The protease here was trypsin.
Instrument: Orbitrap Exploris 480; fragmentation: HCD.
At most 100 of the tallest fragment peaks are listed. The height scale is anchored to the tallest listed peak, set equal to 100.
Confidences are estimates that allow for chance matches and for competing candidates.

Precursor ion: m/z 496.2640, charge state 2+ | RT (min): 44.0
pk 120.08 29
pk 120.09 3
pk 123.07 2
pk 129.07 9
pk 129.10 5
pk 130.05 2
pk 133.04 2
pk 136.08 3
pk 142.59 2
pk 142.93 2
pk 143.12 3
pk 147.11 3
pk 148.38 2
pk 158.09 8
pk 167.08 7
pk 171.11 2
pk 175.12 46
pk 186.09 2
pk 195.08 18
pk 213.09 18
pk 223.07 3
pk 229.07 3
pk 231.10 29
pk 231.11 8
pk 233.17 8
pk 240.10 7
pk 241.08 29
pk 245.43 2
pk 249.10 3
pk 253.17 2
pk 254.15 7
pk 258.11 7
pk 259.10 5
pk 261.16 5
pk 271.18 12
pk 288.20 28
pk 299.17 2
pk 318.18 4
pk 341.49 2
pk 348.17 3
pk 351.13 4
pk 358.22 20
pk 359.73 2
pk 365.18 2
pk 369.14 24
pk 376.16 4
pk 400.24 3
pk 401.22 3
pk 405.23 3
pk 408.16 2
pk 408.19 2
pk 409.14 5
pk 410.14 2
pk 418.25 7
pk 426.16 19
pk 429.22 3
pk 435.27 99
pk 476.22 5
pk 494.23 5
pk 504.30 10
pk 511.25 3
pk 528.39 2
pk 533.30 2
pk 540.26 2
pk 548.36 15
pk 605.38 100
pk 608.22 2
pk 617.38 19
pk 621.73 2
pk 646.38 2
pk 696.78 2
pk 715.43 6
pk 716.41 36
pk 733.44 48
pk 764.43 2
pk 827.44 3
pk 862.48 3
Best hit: EEQGIFLR
Est. probability: 99%
Also possible: -
Molecular formula: C44H70N12O14
Calculated monoisotopic mass: 990.5134 Da
Precursor error: +0.0 ppm
Cleavages seen: 7 of 7
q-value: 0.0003
Observed mass: 990.513 Da
Specificity: one end was not made by the enzyme
Stretches of unproven order: none
What each peak is: {"120.08": "imm. F", "143.12": "int. GI-CO", "158.09": "y_1-NH3", "171.11": "int. GI", "175.12": "y_1", "186.09": "int. QG", "231.10": "a_2", "233.17": "int. IF-CO", "240.10": "int. EQ-H2O", "241.08": "b_2-H2O", "258.11": "int. EQ", "259.10": "b_2", "261.16": "int. IF", "271.18": "y_2-NH3", "288.20": "y_2", "299.17": "int. QGI", "318.18": "int. GIF", "369.14": "b_3-H2O", "418.25": "y_3-NH3", "426.16": "b_4-H2O", "435.27": "y_3", "548.36": "y_4", "605.38": "y_5", "716.41": "y_6-NH3", "733.44": "y_6", "862.48": "y_7"}